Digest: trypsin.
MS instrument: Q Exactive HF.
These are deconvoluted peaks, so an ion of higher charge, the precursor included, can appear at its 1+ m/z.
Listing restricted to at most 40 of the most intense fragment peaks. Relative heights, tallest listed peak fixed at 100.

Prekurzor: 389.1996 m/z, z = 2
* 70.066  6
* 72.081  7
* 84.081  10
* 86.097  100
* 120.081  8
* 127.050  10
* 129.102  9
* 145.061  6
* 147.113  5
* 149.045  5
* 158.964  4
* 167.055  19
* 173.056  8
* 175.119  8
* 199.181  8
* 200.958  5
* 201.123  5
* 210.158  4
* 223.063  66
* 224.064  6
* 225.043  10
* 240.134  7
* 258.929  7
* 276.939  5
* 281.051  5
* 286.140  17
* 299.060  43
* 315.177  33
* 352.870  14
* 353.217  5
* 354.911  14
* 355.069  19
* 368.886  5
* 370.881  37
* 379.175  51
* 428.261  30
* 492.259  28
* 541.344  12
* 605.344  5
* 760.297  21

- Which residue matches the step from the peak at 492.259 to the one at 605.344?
  The step is 113.085; leucine or isoleucine (L/I) has residue mass 113.084 and matches it.

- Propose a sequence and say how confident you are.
  GDLLGM[Oxidation]R
Probability correct: 99%

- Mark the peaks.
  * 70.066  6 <unknown>
* 72.081  7 <unknown>
* 84.081  10 <unknown>
* 86.097  100 <imm(L/I)>
* 120.081  8 <unknown>
* 127.050  10 <unknown>
* 129.102  9 <unknown>
* 145.061  6 <a2>
* 147.113  5 <unknown>
* 149.045  5 <unknown>
* 158.964  4 <unknown>
* 167.055  19 <unknown>
* 173.056  8 <b2>
* 175.119  8 <y1>
* 199.181  8 <unknown>
* 200.958  5 <unknown>
* 201.123  5 <unknown>
* 210.158  4 <unknown>
* 223.063  66 <unknown>
* 224.064  6 <unknown>
* 225.043  10 <unknown>
* 240.134  7 <unknown>
* 258.929  7 <unknown>
* 276.939  5 <unknown>
* 281.051  5 <unknown>
* 286.140  17 <b3>
* 299.060  43 <unknown>
* 315.177  33 <y3-CH4SO>
* 352.870  14 <unknown>
* 353.217  5 <unknown>
* 354.911  14 <unknown>
* 355.069  19 <unknown>
* 368.886  5 <unknown>
* 370.881  37 <unknown>
* 379.175  51 <y3>
* 428.261  30 <y4-CH4SO>
* 492.259  28 <y4>
* 541.344  12 <y5-CH4SO>
* 605.344  5 <y5>
* 760.297  21 <unknown>

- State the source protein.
  Uncharacterized protein (NVIE_017570, A0A060HLC3), residues 93 to 99.

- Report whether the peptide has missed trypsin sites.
  Zero missed sites.

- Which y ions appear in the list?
  y1, y3, y4 and y5.

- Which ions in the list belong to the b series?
  b2 and b3.